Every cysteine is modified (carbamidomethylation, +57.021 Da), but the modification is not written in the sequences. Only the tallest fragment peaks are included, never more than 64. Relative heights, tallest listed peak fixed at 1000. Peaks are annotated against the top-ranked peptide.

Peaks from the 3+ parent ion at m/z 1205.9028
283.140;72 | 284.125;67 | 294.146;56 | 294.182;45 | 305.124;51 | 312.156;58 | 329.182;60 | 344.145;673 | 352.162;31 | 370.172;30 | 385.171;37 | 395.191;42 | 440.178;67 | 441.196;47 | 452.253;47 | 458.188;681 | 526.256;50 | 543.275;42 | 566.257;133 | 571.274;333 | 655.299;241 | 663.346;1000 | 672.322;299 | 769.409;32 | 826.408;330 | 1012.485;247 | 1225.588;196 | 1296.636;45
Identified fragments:
y2 +FK	294.182
y4 +SA	452.253
y6 +PN	663.346
y7 +Y	826.408
y8 +W	1012.485
y11 +GGV	1225.588
y12 +A	1296.636
b3 +[Formyl]-SVE	344.145
b4 +N	458.188
b5 +I	571.274
b6 +T	672.322
b4-H2O	440.178
b6-NH3	655.299
a5	543.275
internal-PAN	283.140
internal-PAD	284.125
internal-NIT	329.182
internal-PNSA	370.172
internal-TPAD	385.171
internal-PADPAN	566.257
Top hit: [Formyl]-SVENITPADPANPDSIEQVANEAGGVWYPNSAFK
Confidence: low, 40%
Next best: none close

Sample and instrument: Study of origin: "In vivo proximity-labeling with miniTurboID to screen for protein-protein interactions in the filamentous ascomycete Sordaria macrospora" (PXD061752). The analysed material came from Sordaria macrospora. Mycelium grown 3 days in BMM, biotin pulse; lysis, Strep-Tactin affinity capture of biotinylated proteins, SDS-PAGE, in-gel trypsin digestion, C18 StageTips; nanoLC C18 on Q Exactive HF, data-dependent top10 HCD; MaxQuant LFQ. Recorded for this sample: material: mycelium, biotin affinity-enriched proteins; medium: Biomalt maize medium. Digest: trypsin. The mass spectrometer used for acquisition was Q Exactive HF. Multiply charged fragments may be listed at their singly charged m/z, since the data were charge-deconvoluted.